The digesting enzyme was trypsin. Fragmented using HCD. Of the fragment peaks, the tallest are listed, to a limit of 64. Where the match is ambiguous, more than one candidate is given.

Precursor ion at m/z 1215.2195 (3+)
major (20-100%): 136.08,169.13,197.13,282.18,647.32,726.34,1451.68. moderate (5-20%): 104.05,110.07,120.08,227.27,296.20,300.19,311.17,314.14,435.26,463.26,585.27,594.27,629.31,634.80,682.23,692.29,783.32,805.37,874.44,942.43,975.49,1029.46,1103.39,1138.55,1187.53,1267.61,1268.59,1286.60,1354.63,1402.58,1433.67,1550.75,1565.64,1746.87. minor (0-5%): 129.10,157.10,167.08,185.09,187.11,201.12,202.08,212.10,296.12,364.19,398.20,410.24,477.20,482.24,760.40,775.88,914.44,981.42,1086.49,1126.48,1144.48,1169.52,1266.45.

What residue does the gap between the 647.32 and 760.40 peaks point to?
Between the peaks lies a gap of 113.08, matching leucine or isoleucine (L/I), for which the residue mass is 113.08.

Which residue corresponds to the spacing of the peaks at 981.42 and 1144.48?
A difference of 163.06 is observed; it matches tyrosine (Y), residue mass 163.06.

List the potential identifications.
* VSIYSSNDDYSGNYMSNPVVPSEYTNIHSGTVF: probable

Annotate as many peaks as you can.
- y13, 1451.68
- internal-PV, 197.13
- internal-PV-28, 169.13
- immonium Y, 136.08
- y6, 647.32
- y13(2+), 726.34
- b3-18, 282.18
- internal-PVV, 296.20
- y14, 1550.75
- y13-18, 1433.67
- y10, 1138.55
- b13, 1402.58
- y12, 1354.63
- immonium H, 110.07
- y8, 874.44
- b14, 1565.64
- y9, 975.49
- internal-NPV, 311.17
- immonium F, 120.08
- b3, 300.19
- immonium M, 104.05
- internal-PSEYTN, 692.29
- y6-18, 629.31
- a4, 435.26
- b4, 463.26
- y16, 1746.87
- internal-PSE, 314.14
- internal-PSE-18, 296.12
- y14(2+), 775.88
- b9, 981.42
- internal-PS, 185.09
- b2, 187.11
- y7, 760.40
- b10, 1144.48
- internal-PSEY, 477.20
- internal-SI, 201.12
- internal-PS-28, 157.10
- internal-SNPV, 398.20
- internal-SN, 202.08
- internal-PS-18, 167.08
- b10-18, 1126.48
- internal-NP, 212.10
- internal-SIY, 364.19
- internal-NPVV, 410.24

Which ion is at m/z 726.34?
Peak m/z 726.34 -> y13(2+): the last 13 residues (PSEYTNIHSGTVF), charge 2+.

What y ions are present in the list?
y6, y7, y8, y9, y10, y12, y13, y14 and y16.

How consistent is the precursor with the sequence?
The error is +7.4 ppm, given a calculated m/z of 1215.2105.